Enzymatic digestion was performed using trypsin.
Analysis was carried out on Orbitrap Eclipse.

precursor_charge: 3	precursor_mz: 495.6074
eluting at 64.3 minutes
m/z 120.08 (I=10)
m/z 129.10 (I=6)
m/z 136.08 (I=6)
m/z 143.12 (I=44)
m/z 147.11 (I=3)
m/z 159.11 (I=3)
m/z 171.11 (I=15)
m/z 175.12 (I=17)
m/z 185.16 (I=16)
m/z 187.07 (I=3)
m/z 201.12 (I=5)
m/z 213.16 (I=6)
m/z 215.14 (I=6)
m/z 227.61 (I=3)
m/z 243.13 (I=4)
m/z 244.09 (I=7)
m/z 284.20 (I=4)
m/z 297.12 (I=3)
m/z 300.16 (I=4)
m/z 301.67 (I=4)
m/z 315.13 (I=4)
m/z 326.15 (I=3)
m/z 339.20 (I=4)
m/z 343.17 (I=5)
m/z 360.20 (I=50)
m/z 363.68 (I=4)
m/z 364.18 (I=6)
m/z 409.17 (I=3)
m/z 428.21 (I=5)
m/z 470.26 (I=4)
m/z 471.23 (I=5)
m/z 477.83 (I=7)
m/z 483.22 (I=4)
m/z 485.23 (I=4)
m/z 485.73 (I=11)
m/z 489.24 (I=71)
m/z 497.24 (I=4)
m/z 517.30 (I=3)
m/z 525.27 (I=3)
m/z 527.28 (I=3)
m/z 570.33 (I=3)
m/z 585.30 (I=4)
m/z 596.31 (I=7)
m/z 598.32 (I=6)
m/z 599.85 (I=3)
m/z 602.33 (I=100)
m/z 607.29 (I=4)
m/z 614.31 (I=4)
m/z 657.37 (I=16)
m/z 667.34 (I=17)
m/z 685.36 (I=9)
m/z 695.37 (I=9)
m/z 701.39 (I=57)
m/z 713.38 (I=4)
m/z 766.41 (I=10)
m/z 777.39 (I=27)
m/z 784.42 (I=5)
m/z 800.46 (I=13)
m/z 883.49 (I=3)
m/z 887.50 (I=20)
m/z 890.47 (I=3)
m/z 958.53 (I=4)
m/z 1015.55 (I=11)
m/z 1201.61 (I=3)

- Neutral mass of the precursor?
  Neutral mass: 1483.800 Da; formula: (m/z − 1.00728) × 3.

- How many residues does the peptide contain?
  15 residues.

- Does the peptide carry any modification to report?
  No modification to report.

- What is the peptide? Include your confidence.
  AVLGEGASVVLEGQR - secure, 99%

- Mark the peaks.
  143.12 (a2); 171.11 (b2); 175.12 (y1); 185.16 (int(VL-CO)); 187.07 (int(GE)); 213.16 (int(VL)); 215.14 (int(LE-CO)); 243.13 (int(LE)); 244.09 (int(GEG)); 284.20 (b3); 297.12 (int(EGQ-H2O)); 300.16 (int(LGE)); 301.67 (y5^2+); 315.13 (int(EGQ)); 343.17 (y3-NH3); 360.20 (y3); 428.21 (int(LEGQ)); 470.26 (b5); 471.23 (y4-H2O); 489.24 (y4); 527.28 (b6); 570.33 (a7); 585.30 (y5-NH3); 598.32 (b7); 602.33 (y5); 667.34 (b8-H2O); 685.36 (b8); 701.39 (y6); 766.41 (b9-H2O); 784.42 (b9); 800.46 (y7); 883.49 (b10); 887.50 (y8); 958.53 (y9); 1015.55 (y10); 1201.61 (y12)

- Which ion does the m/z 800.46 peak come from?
  For m/z 800.46, the assignment is y7: the last 7 residues (VVLEGQR), charge 1+.

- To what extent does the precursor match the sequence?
  The calculated m/z equals 495.6071; accordingly, the error equals +0.6 ppm.

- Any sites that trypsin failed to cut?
  No, none.

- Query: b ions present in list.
  b2, b3, b5, b6, b7, b8, b9 and b10.